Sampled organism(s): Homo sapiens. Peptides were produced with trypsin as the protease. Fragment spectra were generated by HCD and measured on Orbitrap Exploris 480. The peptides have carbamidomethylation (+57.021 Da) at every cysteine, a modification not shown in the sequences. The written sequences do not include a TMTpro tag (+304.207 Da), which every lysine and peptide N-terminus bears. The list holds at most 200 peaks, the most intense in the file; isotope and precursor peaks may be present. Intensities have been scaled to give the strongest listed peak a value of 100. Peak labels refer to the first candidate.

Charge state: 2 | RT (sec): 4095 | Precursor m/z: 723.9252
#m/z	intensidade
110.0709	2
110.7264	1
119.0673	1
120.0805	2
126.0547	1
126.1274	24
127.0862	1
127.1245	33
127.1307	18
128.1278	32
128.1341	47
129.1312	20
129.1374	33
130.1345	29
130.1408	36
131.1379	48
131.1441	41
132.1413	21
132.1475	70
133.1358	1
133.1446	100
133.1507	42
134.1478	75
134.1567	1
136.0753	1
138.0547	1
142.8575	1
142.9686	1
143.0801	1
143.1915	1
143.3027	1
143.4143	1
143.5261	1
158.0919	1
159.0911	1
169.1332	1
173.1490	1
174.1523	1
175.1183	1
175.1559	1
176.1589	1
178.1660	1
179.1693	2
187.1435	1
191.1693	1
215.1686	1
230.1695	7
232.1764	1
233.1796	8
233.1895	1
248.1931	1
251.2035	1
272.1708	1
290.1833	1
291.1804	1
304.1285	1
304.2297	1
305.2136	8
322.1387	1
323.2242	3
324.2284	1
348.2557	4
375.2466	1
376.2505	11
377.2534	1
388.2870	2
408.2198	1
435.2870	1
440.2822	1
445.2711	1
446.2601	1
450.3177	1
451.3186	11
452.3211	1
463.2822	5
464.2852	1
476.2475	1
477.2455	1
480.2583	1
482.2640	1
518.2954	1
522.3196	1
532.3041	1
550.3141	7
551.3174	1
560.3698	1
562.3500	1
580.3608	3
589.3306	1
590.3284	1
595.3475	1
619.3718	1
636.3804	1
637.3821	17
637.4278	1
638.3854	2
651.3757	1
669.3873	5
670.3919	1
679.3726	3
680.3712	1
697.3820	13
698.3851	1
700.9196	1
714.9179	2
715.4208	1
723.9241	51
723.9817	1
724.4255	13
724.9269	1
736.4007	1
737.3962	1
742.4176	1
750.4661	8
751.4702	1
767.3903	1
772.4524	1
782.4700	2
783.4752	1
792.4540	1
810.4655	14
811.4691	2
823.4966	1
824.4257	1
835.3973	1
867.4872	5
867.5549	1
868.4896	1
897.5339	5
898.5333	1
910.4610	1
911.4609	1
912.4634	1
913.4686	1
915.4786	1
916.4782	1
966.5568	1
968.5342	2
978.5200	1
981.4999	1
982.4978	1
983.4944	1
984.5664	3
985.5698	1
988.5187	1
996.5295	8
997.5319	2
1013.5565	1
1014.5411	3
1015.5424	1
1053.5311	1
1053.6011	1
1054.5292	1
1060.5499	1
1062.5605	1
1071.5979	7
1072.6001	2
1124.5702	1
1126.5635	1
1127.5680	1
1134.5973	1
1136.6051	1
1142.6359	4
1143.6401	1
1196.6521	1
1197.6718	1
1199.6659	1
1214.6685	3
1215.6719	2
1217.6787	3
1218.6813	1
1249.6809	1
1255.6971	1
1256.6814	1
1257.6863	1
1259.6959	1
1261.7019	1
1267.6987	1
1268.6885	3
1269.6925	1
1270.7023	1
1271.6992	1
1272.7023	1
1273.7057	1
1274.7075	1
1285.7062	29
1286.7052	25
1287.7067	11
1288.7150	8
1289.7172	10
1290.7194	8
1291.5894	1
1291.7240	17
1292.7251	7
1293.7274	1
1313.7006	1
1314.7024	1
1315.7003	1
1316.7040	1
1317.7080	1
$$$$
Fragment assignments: 451.3186 is y1 +K | 580.3608 is y2 +E | 637.3821 is y3 +G | 750.4661 is y4 +L | 897.5339 is y5 +F | 984.5664 is y6 +S | 1071.5979 is y7 +S | 376.2505 is b1 +A | 463.2822 is b2 +S | 550.3141 is b3 +S | 697.3820 is b4 +F | 810.4655 is b5 +L | 867.4872 is b6 +G | 996.5295 is b7 +E | 562.3500 is y2-H2O | 619.3718 is y3-H2O | 966.5568 is y6-H2O | 445.2711 is b2-H2O | 532.3041 is b3-H2O | 679.3726 is b4-H2O | 792.4540 is b5-H2O | 978.5200 is b7-H2O | 348.2557 is a1 | 435.2870 is a2 | 522.3196 is a3 | 669.3873 is a4 | 782.4700 is a5 | 968.5342 is a7 | 714.9179 is parent-H2O++ | 723.9241 is parent++ | 304.1285 is int(SSF-H2O) | 322.1387 is int(SSF) | 120.0805 is immonium F | 305.2136 is intact tag | 126.1274 is tag reporter | 127.1245 is tag reporter | 127.1307 is tag reporter | 128.1278 is tag reporter | 128.1341 is tag reporter | 129.1312 is tag reporter | 129.1374 is tag reporter | 130.1345 is tag reporter | 130.1408 is tag reporter | 131.1379 is tag reporter | 131.1441 is tag reporter | 132.1413 is tag reporter | 132.1475 is tag reporter | 133.1446 is tag reporter | 133.1507 is tag reporter | 134.1478 is tag reporter | 134.1567 is tag reporter | 377.2534 is b1 13C | 452.3211 is y1 13C | 464.2852 is b2 13C | 551.3174 is b3 13C | 638.3854 is y3 13C | 670.3919 is a4 13C | 680.3712 is b4-H2O 13C | 698.3851 is b4 13C | 715.4208 is parent-H2O++ 13C | 724.4255 is parent++ 13C | 724.9269 is parent++ 13C2 | 751.4702 is y4 13C | 783.4752 is a5 13C | 811.4691 is b5 13C | 868.4896 is b6 13C | 898.5333 is y5 13C | 985.5698 is y6 13C | 997.5319 is b7 13C | 1072.6001 is y7 13C
Sequence: ASSFLGEK (prob. 0.99)
Mods: only the fixed ones; Calculated monoisotopic mass: 1445.8375 Da; Matched intensity: 81%; Backbone bonds with an ion: 7 of 7; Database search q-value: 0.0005; From protein: Complement C4-B (C4B, P0C0L5); Protein positions: 1175-1182; Protein's organism: Homo sapiens